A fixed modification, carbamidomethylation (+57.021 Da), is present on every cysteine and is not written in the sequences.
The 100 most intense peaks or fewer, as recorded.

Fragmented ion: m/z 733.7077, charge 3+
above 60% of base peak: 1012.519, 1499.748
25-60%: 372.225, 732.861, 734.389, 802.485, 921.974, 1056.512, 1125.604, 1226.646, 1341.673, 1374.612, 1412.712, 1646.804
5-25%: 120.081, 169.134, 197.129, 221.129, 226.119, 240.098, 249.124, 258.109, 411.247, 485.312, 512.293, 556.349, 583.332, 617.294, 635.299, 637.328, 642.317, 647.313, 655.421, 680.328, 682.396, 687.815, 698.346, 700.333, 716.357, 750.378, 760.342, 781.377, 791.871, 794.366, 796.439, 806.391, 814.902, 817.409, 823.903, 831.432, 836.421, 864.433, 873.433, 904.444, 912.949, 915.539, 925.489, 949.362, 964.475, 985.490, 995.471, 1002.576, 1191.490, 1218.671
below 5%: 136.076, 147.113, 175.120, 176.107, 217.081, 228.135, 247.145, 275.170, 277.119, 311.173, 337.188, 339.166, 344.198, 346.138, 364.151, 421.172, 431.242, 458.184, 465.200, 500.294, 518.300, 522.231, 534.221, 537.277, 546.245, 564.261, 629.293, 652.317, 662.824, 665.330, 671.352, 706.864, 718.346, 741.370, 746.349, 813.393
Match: EQVPVFSADTLSENVATHVR
Posterior probability: 0.99
Modified residues: none; Monoisotopic mass: 2198.0968 Da; Precursor mass error: +2.0 ppm; Backbone bonds with an ion: 17 of 19; Protein's organism: Toxoplasma gondii; Order not shown by the fragments: E1-Q2, H18-V19
Identified fragments:
175.120,y1+
411.247,y3+
512.293,y4+
583.332,y5+
682.396,y6+
796.439,y7+
925.489,y8+
1012.519,y9+
1125.604,y10+
1226.646,y11+
1341.673,y12+
671.352,y12++
1412.712,y13+
706.864,y13++
1499.748,y14+
750.378,y14++
1646.804,y15+
823.903,y15++
873.433,y16++
921.974,y17++
258.109,b2+
662.824,y12-NH3++
698.346,y13-NH3++
741.370,y14-H2O++
814.902,y15-H2O++
864.433,y16-H2O++
240.098,b2-H2O+
339.166,b3-H2O+
1056.512,b10-H2O+
169.134,internal VP-CO
197.129,internal VP
217.081,internal DT
228.135,internal QV
247.145,internal VF
344.198,internal PVF
421.172,internal FSAD
617.294,internal PVFSAD
120.081,imm F

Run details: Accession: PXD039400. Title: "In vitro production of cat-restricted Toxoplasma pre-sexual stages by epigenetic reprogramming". The study covers Homo sapiens and Toxoplasma gondii RH. Infected human fibroblasts were lysed in cell lysis buffer. Proteins were stacked on a NuPAGE gel and digested in-gel with trypsin. NanoLC-MS/MS used a 200 cm µPAC column, a 360-min gradient and a Q Exactive HF. Conditions of this sample: strain: RH AP2XII-1 mAID / AP2XI-2 mAID; material: infected human foreskin fibroblast cells; genotype: AP2XII-1 and AP2XI-2 conditional double knockdown (auxin-inducible degron); treatment: indole-3-acetic acid (AP2 depletion); time: 48 h; medium: DMEM with 10% fetal bovine serum. Protease used: trypsin. What were the spectra measured on? Q Exactive HF.